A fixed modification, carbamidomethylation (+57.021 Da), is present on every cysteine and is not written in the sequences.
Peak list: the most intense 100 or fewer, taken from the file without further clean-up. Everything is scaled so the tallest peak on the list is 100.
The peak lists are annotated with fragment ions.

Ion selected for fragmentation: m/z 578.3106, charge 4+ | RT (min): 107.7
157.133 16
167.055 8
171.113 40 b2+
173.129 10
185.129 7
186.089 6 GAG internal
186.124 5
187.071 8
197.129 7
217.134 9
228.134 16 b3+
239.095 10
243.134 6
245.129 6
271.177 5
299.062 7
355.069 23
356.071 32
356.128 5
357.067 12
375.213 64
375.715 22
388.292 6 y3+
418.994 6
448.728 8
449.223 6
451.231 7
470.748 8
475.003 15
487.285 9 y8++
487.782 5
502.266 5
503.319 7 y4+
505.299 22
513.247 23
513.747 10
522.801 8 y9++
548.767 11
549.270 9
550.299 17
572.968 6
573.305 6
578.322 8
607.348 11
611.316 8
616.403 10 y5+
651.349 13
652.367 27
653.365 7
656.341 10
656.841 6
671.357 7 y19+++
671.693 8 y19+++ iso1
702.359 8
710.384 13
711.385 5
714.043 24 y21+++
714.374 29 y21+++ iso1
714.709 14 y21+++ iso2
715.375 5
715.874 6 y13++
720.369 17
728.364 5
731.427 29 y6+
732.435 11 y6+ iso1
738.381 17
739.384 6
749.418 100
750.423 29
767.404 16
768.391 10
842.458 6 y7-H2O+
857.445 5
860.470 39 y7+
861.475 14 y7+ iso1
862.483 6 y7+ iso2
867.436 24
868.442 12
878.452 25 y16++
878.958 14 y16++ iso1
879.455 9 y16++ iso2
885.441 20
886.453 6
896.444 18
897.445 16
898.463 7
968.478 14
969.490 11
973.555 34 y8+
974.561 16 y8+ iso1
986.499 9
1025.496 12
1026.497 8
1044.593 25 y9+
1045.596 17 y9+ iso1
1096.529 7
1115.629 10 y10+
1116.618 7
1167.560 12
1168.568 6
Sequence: GLGAGAKPEVGEEAALEDIDKIK [99%]
Mass error: +0.8 ppm
Explained intensity: 32%
Bonds covered: 13 of 22
Source protein: Cell division protein FtsZ (ftsZ, O66809)
Location: 64-86
Precursor neutral mass: 2309.213 Da
Further peaks fit a co-eluting peptide: AIEHVTSFTPFGSITK (3+), giving 185.13 -> b2+, 451.23 -> b4+, 505.30 -> y5+, 550.30 -> b5+, 651.35 -> b6+, 652.37 -> y6+, 738.38 -> b7+, 749.42 -> y7+, 885.44 -> b8+, 986.50 -> b9+

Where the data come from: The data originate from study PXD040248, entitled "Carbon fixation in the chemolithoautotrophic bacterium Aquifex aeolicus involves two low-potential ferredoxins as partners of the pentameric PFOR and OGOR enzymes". The specimen is from Aquifex aeolicus. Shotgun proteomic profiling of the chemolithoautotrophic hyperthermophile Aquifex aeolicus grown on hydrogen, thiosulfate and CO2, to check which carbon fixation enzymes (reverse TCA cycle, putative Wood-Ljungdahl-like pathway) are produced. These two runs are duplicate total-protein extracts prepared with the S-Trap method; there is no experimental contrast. The sample was digested using trypsin. Instrument used: Q Exactive. Fragmentation used: HCD.